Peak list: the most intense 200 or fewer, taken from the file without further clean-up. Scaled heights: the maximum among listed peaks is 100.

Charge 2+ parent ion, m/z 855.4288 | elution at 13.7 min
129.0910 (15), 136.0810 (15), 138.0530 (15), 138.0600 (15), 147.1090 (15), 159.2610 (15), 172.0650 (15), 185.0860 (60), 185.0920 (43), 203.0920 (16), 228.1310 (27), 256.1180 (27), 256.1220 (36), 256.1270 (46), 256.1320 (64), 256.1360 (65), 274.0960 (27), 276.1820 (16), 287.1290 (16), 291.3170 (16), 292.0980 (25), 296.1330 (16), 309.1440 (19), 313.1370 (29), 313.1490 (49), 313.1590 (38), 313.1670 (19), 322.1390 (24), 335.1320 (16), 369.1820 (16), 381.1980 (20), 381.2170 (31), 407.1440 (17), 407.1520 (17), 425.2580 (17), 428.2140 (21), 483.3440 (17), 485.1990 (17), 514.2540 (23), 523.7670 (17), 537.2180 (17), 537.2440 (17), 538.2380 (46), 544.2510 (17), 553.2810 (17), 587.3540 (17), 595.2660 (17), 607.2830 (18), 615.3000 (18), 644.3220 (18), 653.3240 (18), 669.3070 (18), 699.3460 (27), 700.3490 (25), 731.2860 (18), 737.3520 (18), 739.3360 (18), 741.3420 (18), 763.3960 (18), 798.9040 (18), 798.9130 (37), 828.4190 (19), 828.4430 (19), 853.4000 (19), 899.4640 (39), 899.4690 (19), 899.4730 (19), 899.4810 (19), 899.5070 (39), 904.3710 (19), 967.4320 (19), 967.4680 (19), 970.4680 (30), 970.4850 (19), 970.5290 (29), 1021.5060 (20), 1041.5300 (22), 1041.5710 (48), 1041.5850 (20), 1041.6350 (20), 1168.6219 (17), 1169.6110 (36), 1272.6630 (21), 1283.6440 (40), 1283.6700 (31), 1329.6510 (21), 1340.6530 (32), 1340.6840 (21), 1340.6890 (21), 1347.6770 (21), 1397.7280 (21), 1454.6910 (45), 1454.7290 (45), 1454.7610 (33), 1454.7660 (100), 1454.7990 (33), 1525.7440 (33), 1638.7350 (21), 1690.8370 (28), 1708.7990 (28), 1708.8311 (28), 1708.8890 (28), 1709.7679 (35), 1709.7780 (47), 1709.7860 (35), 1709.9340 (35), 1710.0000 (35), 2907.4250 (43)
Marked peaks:
147.1090	y1
381.2170	y3
615.3000	y5
828.4430	y7
899.4730	y8
970.5290	y9
1041.5300	y10
1169.6110	y12
1283.6440	y14
1340.6840	y15
1397.7280	y16
699.3460	y16++
1454.7290	y17
1525.7440	y18
763.3960	y18++
798.9040	y19++
185.0920	b2
256.1270	b3
313.1490	b4
669.3070	b10
1329.6510	b17
228.1310	a3
322.1390	int(AYS)
Possible peptides:
1. [Acetyl]-AAAGGGGGGAAAAGRAYSFK (prob. 99%)
Mods: acetylation on the N-terminus; Precursor error: +8.7 ppm; Intensity explained: 23%; Bonds covered: 14 of 19; Protein: Ras-related protein Rab-21 (RAB21, Q9UL25); Organism: Homo sapiens

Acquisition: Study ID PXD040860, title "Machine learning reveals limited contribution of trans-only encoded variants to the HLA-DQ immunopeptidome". Sample source (organism): Homo sapiens. Recorded for this sample: run type: fraction series; strain: IHW09075; material: HLA-homozygous B lymphoblastoid cells; medium: RPMI with 15% fetal bovine serum and sodium pyruvate; extract: HLA-DQ-bound peptides (SPVL3 antibody affinity eluate); fraction: RP-HPLC fraction 18. There was no protease digestion in this experiment. What were the spectra measured on? TripleTOF 5600.